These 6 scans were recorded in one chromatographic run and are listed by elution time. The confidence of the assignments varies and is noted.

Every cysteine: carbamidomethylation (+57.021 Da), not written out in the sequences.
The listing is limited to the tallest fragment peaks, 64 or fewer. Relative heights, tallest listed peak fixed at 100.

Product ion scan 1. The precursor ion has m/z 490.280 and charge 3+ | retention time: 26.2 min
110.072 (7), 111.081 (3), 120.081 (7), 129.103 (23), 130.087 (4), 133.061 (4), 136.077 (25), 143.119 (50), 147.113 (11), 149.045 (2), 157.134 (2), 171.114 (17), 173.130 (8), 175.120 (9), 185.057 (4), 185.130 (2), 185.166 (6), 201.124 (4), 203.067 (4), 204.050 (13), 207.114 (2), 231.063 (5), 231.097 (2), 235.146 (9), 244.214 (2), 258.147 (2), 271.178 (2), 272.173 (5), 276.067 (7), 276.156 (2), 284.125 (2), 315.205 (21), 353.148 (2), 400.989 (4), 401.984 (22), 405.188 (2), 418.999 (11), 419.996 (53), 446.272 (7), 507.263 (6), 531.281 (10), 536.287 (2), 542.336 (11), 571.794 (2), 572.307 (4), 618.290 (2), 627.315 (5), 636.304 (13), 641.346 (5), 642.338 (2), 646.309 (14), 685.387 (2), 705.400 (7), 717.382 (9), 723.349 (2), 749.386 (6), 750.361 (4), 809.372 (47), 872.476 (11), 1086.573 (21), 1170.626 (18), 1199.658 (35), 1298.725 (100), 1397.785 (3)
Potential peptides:
1. AVVIVDDRGRPSGK - 60%
Assigned peaks:
- 129.103: y1-H2O
- 130.087: y1-NH3
- 143.119: a2
- 147.113: y1
- 171.114: b2
- 641.346: y12-NH3^2
- 872.476: y8
- 1086.573: y10
- 1199.658: y11
- 1298.725: y12
- 1397.785: y13

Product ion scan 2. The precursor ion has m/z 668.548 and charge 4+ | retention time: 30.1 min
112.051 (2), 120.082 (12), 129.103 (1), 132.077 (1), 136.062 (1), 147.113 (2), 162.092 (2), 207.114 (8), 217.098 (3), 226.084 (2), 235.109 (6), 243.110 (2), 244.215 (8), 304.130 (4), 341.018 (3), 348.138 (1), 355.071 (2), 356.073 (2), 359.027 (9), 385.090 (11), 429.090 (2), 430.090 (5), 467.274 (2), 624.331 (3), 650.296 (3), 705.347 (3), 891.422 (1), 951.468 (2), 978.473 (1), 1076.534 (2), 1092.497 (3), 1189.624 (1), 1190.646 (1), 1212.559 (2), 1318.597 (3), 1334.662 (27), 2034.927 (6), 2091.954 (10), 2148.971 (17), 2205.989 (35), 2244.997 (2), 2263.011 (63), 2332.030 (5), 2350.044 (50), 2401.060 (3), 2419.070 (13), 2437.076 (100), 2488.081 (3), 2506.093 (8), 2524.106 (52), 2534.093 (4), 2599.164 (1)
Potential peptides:
1. FSSSGGGGGGGRFSSSSGYGGGSSRVCGR - 90%
Modified residues: only the fixed ones
Assigned peaks:
- 120.082: F immonium
- 207.114: a2
- 217.098: b2-H2O
- 235.109: b2
- 304.130: b3-H2O
- 650.296: y13^2
- 1212.559: y12
- 2034.927: y21
- 2091.954: y22
- 2148.971: y23
- 2205.989: y24
- 2244.997: y25-H2O
- 2263.011: y25
- 2332.030: y26-H2O
- 2350.044: y26
- 2419.070: y27-H2O
- 2437.076: y27
- 2506.093: y28-H2O
- 2524.106: y28

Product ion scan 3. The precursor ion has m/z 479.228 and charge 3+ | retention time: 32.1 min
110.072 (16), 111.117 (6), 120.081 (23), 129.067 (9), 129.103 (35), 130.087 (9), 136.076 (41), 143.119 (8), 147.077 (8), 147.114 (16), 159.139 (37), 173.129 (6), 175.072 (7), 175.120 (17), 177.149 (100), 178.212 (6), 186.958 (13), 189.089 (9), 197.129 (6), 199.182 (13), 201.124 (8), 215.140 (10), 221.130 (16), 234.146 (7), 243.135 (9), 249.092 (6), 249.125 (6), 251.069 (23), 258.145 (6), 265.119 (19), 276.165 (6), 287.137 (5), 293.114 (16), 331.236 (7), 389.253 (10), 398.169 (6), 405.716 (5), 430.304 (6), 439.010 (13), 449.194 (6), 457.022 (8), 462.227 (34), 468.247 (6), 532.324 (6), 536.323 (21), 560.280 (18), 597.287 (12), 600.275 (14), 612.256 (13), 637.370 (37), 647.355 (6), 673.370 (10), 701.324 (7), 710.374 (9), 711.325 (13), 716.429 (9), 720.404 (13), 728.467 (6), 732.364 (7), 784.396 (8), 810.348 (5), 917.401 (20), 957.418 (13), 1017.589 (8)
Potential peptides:
1. YELISETGGSHDK - 90%
Modified residues: none
Assigned peaks:
- 110.072: H immonium
- 129.103: y1-H2O
- 130.087: y1-NH3
- 136.076: Y immonium
- 147.114: y1
- 265.119: a2
- 293.114: b2
- 600.275: y6
- 701.324: y7
- 917.401: y9

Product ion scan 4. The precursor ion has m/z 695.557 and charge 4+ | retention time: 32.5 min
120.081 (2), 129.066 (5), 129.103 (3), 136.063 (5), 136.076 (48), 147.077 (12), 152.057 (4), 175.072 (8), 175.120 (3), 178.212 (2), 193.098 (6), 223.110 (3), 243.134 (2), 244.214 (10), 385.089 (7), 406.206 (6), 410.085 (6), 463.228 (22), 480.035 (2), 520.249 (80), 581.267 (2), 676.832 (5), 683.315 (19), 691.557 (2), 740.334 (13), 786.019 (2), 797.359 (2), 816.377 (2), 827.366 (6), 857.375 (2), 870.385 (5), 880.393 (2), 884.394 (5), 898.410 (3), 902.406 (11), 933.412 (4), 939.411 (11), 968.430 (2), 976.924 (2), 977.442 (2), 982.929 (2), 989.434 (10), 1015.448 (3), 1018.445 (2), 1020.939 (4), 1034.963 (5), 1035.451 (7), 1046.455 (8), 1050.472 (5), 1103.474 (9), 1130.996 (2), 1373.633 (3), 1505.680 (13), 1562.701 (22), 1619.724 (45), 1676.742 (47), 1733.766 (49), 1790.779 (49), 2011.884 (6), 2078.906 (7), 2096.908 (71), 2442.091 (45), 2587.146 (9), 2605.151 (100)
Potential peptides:
1. SSYSRFSSSGGGGGGGRFSSSSGYGGGSSR - 99%
Modified residues: none
Assigned peaks:
- 120.081: F immonium
- 136.076: Y immonium
- 147.077: a2
- 175.072: b2
- 175.120: y1
- 223.110: y5-H2O^2
- 406.206: y4
- 463.228: y5
- 520.249: y6
- 581.267: b5
- 683.315: y7
- 740.334: y8
- 797.359: b7-H2O
- 827.366: y9
- 884.394: b8-H2O
- 902.406: b8
- 933.412: b20^2
- 939.411: y22^2
- 976.924: b21^2
- 982.929: y23^2
- 989.434: b9
- 1046.455: b10
- 1103.474: b11
- 1373.633: y14-H2O
- 1505.680: y16
- 1562.701: y17
- 1619.724: y18
- 1676.742: y19
- 1733.766: y20
- 1790.779: y21
- 2078.906: b23-H2O
- 2096.908: b23
- 2442.091: y27
- 2587.146: y28-H2O
- 2605.151: y28

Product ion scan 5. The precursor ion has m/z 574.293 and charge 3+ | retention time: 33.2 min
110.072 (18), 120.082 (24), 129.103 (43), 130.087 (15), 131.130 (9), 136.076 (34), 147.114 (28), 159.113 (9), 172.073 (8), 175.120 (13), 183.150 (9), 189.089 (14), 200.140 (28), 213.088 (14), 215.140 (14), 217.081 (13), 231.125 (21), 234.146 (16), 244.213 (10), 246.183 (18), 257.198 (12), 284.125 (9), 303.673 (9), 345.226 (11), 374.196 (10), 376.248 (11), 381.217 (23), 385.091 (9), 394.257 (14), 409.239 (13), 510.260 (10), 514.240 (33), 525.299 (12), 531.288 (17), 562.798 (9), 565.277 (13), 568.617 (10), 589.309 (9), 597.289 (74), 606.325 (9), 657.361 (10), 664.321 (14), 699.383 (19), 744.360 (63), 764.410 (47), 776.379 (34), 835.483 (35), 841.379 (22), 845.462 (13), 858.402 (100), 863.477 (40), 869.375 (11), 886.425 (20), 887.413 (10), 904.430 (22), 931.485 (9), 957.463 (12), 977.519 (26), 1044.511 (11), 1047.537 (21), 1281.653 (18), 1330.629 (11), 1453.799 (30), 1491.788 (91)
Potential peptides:
1. KKHPDASVNFSEFSK - 99%
Modified residues: none
Assigned peaks:
- 110.072: H immonium
- 120.082: F immonium
- 129.103: b2^2
- 130.087: y1-NH3
- 147.114: y1
- 189.089: int(SE-CO)
- 213.088: int(PD)
- 217.081: int(SE)
- 234.146: y2
- 257.198: b2
- 284.125: int(PDA)
- 303.673: b5^2
- 374.196: b7-NH3^2
- 376.248: b3-H2O
- 381.217: y3
- 394.257: b3
- 510.260: y4
- 514.240: y9-NH3^2
- 562.798: b10^2
- 568.617: p-NH3^3
- 589.309: b5-NH3
- 597.289: y5
- 664.321: y12^2
- 744.360: y6
- 764.410: b7
- 835.483: a8
- 841.379: y7-NH3
- 845.462: b8-H2O
- 858.402: y7
- 863.477: b8
- 957.463: y8
- 977.519: b9
- 1044.511: y9

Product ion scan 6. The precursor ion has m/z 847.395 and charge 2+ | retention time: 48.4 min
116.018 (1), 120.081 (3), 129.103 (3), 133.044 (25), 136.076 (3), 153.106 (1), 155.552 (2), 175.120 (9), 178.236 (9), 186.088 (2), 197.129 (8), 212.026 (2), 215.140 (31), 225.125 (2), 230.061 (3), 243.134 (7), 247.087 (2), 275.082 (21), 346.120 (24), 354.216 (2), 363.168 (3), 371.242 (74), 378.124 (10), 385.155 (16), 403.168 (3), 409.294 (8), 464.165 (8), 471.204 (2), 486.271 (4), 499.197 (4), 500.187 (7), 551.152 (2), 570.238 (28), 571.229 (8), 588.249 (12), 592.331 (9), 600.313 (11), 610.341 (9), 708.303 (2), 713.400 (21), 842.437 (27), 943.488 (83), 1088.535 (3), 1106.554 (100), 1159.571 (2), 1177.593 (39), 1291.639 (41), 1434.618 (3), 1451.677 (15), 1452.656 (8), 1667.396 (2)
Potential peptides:
1. EICNAYTELNDPVR - 99%
Modified residues: only the fixed ones
Assigned peaks:
- 133.044: C(cam) immonium
- 136.076: Y immonium
- 175.120: y1
- 186.088: int(NA)
- 197.129: int(PV)
- 215.140: a2
- 225.125: b2-H2O
- 243.134: b2
- 247.087: int(CN-CO)
- 275.082: int(CN)
- 346.120: int(CNA)
- 354.216: y3-NH3
- 371.242: y3
- 385.155: b3-H2O
- 403.168: b3
- 486.271: y4
- 499.197: b4-H2O
- 500.187: b4-NH3
- 570.238: b5-H2O
- 571.229: b5-NH3
- 588.249: b5
- 600.313: y5
- 713.400: y6
- 842.437: y7
- 943.488: y8
- 1088.535: y9-H2O
- 1106.554: y9
- 1159.571: y10-H2O
- 1177.593: y10
- 1291.639: y11
- 1451.677: y12

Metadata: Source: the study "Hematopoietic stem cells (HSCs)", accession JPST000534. Material from Mus musculus was analysed. Conditions of this sample: material: hematopoietic stem cells. Digestion was done with trypsin. The measurements were made on Orbitrap Fusion Lumos.